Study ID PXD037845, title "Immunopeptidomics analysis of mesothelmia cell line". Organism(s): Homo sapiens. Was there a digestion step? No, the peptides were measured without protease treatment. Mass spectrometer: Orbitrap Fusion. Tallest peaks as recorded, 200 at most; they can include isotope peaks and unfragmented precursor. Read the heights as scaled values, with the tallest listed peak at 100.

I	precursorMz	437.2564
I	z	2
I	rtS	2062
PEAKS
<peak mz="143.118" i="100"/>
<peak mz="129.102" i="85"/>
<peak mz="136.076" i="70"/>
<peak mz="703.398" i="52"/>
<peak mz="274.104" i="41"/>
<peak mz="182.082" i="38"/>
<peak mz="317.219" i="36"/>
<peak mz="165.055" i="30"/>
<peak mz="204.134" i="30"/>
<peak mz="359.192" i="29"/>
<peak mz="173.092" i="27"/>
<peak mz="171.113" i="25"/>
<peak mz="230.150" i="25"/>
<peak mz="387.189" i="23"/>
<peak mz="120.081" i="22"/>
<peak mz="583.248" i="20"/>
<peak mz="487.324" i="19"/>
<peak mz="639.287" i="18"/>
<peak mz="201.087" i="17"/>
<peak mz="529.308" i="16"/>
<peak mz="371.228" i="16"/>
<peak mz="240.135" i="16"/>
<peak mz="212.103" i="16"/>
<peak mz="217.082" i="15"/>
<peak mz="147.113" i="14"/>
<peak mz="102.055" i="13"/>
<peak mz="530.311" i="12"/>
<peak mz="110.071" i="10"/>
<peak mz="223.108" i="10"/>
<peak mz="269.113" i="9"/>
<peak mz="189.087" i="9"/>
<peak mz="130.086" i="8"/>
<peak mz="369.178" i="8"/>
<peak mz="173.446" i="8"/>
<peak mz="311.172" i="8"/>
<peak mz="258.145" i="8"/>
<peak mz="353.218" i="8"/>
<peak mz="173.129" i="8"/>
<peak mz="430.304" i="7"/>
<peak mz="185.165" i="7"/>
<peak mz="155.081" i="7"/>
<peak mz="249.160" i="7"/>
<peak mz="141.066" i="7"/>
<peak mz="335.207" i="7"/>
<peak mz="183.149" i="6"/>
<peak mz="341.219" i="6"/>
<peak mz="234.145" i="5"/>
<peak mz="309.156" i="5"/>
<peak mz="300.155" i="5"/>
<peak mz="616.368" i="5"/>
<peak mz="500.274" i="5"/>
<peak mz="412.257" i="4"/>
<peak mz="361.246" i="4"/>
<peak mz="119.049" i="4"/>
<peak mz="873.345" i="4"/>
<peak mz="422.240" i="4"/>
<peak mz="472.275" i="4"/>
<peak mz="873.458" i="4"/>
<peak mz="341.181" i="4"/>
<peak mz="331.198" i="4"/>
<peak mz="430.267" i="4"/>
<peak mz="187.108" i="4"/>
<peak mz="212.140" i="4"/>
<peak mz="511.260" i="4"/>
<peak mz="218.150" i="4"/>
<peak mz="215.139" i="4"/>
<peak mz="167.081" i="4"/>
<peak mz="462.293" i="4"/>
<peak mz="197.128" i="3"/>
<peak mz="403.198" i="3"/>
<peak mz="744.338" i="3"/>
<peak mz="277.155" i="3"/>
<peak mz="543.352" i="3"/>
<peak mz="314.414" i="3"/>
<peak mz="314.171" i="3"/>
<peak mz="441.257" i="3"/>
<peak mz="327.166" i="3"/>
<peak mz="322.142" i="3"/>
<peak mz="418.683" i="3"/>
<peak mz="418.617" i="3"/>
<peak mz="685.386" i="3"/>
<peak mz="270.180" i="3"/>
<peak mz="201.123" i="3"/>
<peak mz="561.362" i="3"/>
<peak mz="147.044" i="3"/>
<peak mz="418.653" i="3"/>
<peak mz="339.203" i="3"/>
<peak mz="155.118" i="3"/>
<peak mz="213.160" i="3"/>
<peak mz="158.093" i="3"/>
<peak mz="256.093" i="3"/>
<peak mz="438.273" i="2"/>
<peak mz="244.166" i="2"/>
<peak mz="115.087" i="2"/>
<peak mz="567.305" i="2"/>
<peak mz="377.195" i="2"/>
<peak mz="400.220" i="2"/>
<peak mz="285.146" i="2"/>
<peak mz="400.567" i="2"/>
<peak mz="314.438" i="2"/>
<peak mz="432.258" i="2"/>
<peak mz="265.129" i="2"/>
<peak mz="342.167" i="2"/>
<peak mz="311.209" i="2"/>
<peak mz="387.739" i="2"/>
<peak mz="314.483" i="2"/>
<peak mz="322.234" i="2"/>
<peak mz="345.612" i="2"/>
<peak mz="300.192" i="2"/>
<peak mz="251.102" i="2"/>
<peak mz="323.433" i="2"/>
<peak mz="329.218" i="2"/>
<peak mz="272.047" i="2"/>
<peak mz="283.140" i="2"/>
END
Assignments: 147.113 y(1) +K, 204.134 y(2) +G, 317.219 y(3) +L, 430.304 y(4) +L, 487.324 y(5) +G, 244.166 y(5)++, 616.368 y(6) +E, 703.398 y(7) +S, 171.113 b(2) +AV, 258.145 b(3) +S, 387.189 b(4) +E, 129.102 y(1)-H2O, 130.086 y(1)-NH3, 187.108 y(2)-NH3, 300.192 y(3)-NH3, 685.386 y(7)-H2O, 240.135 b(3)-H2O, 369.178 b(4)-H2O, 143.118 a(2), 230.150 a(3), 359.192 a(4), 256.093 internal SEG-H2O, 274.104 internal SEG, 300.155 internal EGL, 341.219 internal GLLG, 102.055 immonium E
Top hit: AVSEGLLGK (99%)
Modifications: none
Molecular formula: C38H68N10O13
Explained intensity: 48%
Protein's organism: Homo sapiens
Neutral mass: 872.498 Da
Order taken from the database: A1-V2